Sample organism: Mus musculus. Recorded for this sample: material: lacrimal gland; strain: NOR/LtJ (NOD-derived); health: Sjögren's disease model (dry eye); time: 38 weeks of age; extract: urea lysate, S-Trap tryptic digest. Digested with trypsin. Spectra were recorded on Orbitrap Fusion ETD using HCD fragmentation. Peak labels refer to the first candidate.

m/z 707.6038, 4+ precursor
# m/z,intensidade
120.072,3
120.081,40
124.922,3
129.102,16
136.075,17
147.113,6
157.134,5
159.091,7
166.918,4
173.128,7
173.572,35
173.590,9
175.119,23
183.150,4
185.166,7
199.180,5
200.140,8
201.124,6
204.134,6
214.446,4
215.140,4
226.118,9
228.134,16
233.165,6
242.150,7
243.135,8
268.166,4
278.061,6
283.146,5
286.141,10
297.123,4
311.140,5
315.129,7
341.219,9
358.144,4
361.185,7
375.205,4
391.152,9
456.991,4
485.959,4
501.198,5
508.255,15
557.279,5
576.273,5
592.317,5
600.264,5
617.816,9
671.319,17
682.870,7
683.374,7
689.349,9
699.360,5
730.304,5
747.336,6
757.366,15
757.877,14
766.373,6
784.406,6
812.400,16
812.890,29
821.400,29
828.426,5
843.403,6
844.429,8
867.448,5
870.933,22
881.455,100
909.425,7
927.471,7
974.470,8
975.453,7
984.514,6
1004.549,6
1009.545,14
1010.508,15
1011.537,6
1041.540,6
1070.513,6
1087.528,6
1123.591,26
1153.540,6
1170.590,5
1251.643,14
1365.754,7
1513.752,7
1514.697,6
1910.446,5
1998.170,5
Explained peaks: 120.08 is F immonium, 136.08 is Y immonium, 175.12 is y(1), 200.14 is int(LN-28), 215.14 is int(LE-28), 228.13 is int(LN), 242.15 is int(IQ), 243.14 is int(LE), 283.15 is int(YF-28), 286.14 is b(3), 297.12 is int(ENA-18), 311.14 is int(YF), 315.13 is int(ENA), 341.22 is int(LNL), 361.19 is y(3), 375.21 is y(9)^3+, 508.26 is y(4), 592.32 is int(PLYFA), 600.26 is b(6), 617.82 is y(10)-17^2+, 671.32 is y(5), 682.87 is y(11)^2+, 683.37 is y(11)^2+ 13C, 730.30 is b(7)-17, 747.34 is b(7), 757.37 is y(12)^2+, 784.41 is y(6), 812.40 is y(13)-18^2+, 812.89 is y(13)-17^2+, 821.40 is y(13)^2+, 843.40 is b(8)-17, 870.93 is y(14)^2+, 881.46 is y(7), 927.47 is y(15)^2+, 974.47 is b(9), 984.51 is y(16)^2+, 1009.55 is y(8), 1070.51 is b(10)-17, 1087.53 is b(10), 1123.59 is y(9), 1251.64 is y(10), 1513.75 is y(12)
Assignment: GDLENAFLNLVQC[Methylthio]IQNKPLYFADR
Certainty: 0.99
PTMs: methylthio (MMTS) blocking on C13; Elemental formula: C126H195N33O37S2; Monoisotopic mass: 2826.3833 Da; Backbone bonds with an ion: 18 of 23; Protein match: Annexin A2 (Anxa2, P07356); Location: 250-273; Species: Mus musculus; Residues the ladder does not order: G1-L3, E4-A6, A22-D23